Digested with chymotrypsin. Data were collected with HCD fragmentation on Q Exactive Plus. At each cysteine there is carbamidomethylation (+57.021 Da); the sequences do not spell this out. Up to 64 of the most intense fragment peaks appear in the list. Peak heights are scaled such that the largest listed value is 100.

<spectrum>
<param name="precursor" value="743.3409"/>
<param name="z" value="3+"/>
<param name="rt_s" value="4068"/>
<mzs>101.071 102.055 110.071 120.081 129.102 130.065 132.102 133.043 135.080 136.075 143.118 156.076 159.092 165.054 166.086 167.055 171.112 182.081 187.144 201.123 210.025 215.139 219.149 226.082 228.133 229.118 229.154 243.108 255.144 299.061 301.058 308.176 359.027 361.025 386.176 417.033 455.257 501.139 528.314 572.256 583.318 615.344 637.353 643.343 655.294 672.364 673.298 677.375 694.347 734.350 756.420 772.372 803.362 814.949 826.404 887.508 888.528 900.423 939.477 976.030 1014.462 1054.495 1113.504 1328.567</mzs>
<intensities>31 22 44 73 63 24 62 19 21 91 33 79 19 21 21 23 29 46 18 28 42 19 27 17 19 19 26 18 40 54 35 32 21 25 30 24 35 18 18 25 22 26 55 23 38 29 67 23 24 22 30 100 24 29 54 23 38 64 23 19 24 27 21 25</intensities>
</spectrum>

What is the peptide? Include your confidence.
RNDWTVQNCDLDQQSIVH [99%]

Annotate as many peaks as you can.
mz,ion
772.372,b6
156.076,y1
673.298,b5
900.423,b7
826.404,y7
110.071,immonium H
255.144,y2
655.294,b5-H2O
455.257,y4
101.071,immonium Q
386.176,b3
1328.567,y11
572.256,b4
694.347,y6-NH3
1014.462,b8
939.477,y8
583.318,y5
159.092,immonium W
133.043,immonium C(cam)
228.133,y4²⁺

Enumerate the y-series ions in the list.
y1, y2, y4, y5, y7, y8 and y11.

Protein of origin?
E3 ubiquitin-protein ligase parkin (PRKN, O60260), residues 51 to 68.

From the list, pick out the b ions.
b3, b4, b5, b6, b7 and b8.